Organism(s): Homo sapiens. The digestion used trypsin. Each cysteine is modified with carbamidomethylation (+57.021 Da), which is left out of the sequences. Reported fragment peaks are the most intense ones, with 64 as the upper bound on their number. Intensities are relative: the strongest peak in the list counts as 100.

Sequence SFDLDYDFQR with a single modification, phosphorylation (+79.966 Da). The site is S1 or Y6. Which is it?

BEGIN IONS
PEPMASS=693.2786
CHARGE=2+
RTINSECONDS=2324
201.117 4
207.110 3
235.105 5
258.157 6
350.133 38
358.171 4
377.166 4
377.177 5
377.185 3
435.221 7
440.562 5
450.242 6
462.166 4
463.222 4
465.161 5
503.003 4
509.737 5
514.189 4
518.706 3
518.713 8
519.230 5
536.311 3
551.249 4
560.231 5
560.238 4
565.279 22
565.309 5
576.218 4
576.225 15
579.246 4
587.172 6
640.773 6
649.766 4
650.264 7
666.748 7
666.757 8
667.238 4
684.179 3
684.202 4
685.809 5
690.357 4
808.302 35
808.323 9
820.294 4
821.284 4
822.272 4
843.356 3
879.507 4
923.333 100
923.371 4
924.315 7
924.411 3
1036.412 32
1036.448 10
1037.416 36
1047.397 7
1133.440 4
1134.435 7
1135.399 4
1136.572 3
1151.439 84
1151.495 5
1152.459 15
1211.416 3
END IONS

The modification is placed on Y6, which gives SFDLDY(ph)DFQR. A modification at Y6 accounts for b3 at 350.133, y6 at 923.333 and y8 at 1151.439, whereas one at S1 does not.

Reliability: firm
Matched peaks: y6 (923.33) | y8 (1151.44) | b3 (350.13) | y7 M+1 (1037.42) | y5 (808.30) | y7 (1036.41) | y4 (565.28) | y8^2 (576.23) | y7^2 (518.71) | a4 (435.22) | y8-NH3 (1134.44) | y3 (450.24) | internal-DLDY(ph) (587.17) | b2 (235.11) | b6 (821.28) | y8-H2O (1133.44) | y9^2 (649.77) | y6^2 (462.17) | b4 (463.22) | b5-H2O (560.24) | b9 (1211.42) | a2 (207.11)